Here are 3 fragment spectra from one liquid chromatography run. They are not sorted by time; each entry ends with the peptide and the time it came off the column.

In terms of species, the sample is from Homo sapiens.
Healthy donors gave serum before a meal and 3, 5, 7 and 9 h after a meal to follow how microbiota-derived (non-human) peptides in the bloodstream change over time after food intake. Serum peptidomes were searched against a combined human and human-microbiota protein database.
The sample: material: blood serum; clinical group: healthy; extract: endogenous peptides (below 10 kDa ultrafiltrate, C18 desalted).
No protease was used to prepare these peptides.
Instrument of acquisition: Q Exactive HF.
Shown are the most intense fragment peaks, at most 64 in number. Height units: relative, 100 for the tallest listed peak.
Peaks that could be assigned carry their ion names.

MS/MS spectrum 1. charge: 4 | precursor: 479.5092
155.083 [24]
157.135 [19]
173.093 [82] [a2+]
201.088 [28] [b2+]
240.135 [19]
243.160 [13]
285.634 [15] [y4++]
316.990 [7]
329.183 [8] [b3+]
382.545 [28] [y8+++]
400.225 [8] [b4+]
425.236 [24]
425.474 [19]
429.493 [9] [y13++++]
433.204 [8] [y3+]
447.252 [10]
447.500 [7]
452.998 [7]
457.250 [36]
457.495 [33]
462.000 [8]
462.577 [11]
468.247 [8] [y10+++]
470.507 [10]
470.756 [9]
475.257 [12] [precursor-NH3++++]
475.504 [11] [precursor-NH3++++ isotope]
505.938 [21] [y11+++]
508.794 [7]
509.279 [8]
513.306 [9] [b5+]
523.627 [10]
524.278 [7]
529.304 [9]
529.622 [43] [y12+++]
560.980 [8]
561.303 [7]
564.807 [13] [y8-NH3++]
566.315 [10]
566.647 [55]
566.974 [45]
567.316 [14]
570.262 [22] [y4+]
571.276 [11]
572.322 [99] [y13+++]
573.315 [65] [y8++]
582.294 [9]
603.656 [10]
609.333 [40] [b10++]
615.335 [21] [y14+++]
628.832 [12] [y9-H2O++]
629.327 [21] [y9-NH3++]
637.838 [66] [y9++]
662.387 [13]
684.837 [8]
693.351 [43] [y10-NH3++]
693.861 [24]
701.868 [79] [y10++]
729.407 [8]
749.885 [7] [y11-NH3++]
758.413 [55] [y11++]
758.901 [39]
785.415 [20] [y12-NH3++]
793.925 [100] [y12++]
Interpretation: AEKALQEYRKKHREE [99%]
tR = 12.6 min

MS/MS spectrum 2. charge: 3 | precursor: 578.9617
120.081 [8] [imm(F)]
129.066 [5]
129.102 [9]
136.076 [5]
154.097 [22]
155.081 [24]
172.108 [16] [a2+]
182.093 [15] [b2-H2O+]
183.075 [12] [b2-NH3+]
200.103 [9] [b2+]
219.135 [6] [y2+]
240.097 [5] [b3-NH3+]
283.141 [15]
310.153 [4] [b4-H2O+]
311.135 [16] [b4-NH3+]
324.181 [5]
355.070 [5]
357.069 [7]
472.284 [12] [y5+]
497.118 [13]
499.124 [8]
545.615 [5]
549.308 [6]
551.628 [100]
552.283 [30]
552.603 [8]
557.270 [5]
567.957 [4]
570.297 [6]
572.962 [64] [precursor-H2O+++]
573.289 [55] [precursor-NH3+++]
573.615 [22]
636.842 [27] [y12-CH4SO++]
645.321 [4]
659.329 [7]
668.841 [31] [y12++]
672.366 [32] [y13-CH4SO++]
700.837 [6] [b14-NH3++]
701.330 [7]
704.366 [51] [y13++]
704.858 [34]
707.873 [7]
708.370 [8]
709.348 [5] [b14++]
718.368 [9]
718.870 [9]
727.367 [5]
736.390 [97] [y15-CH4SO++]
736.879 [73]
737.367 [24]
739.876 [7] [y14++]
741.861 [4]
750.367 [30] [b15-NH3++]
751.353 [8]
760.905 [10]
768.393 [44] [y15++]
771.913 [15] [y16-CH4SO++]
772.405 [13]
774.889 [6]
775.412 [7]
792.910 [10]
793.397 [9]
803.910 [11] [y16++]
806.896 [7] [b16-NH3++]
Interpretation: QAGAAGSRM[Oxidation]NFRPGVLS [90%]; else QAGAAGSRMNFRP[Oxidation]GVLS [5%]
tR = 23.2 min

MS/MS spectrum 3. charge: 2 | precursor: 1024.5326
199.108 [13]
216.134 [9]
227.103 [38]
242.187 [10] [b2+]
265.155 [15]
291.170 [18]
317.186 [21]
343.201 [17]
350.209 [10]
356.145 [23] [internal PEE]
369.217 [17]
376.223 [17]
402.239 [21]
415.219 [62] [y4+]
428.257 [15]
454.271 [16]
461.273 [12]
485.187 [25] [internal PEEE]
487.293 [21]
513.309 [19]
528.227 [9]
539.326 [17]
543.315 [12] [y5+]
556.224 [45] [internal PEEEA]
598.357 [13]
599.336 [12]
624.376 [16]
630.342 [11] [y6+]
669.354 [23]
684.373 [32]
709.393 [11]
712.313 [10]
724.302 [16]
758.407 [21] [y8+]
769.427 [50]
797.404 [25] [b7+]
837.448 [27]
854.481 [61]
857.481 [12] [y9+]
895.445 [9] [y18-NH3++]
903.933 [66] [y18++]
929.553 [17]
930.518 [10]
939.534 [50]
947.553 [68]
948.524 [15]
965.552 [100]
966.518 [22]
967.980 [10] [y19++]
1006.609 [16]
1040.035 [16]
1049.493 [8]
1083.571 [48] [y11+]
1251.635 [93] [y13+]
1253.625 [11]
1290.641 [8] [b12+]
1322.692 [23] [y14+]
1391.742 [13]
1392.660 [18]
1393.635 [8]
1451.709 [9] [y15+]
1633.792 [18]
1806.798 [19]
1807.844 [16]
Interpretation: LKPEEEAPAPEVGASKPEGI [99%]
tR = 25.6 min